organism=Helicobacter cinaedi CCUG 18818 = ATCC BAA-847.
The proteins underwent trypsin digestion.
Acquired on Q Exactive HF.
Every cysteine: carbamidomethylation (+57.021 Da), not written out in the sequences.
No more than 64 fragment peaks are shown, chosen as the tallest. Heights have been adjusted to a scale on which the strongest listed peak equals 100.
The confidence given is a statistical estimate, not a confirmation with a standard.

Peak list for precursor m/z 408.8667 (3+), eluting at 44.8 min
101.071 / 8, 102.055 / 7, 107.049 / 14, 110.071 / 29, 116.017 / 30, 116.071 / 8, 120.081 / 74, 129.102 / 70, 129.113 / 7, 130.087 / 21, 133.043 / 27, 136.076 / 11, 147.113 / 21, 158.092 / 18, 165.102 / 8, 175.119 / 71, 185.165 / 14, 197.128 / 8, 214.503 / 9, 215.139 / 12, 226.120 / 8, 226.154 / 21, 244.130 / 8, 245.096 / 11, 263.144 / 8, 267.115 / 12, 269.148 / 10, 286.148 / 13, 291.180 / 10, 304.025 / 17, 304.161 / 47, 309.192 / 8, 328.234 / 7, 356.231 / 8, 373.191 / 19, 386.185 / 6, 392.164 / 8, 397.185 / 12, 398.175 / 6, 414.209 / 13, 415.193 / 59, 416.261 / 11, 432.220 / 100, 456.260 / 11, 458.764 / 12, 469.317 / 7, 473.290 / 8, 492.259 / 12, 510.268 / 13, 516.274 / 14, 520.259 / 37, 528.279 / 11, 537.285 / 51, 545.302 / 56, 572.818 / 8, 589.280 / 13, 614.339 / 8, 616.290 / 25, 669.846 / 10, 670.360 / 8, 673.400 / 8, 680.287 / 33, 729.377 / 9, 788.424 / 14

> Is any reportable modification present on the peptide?
Yes. What should be reported: oxidation on M3.

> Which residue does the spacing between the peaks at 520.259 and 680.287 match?
The gap equals 160.028 and corresponds to cysteine (C) with carbamidomethylation, which has a residue mass of 160.031.

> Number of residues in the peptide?
Number of residues: 9.

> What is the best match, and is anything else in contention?
KPM[Oxidation]FCLQER, 0.99

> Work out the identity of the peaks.
101.071: Imm-Q
102.055: Imm-E
120.081: Imm-F
129.113: Imm-R
133.043: Imm-C(cam)
158.092: y1-NH3
175.119: y1
226.154: b2
245.096: internal PM[Oxidation]
286.148: y2-H2O
304.161: y2
309.192: b3-CH4SO
373.191: b3
392.164: internal PM[Oxidation]F
397.185: b6(2+)
414.209: y3-H2O
415.193: y3-NH3
432.220: y3
456.260: b4-CH4SO
492.259: a4
520.259: b4
528.279: y4-NH3
545.302: y4
616.290: b5-CH4SO
680.287: b5
729.377: b6-CH4SO

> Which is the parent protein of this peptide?
Phosphopantetheine adenylyltransferase (coaD, A0AAI8QG16), residues 43 to 51.

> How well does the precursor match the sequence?
Theory gives m/z 408.8670; the error is then -0.7 ppm.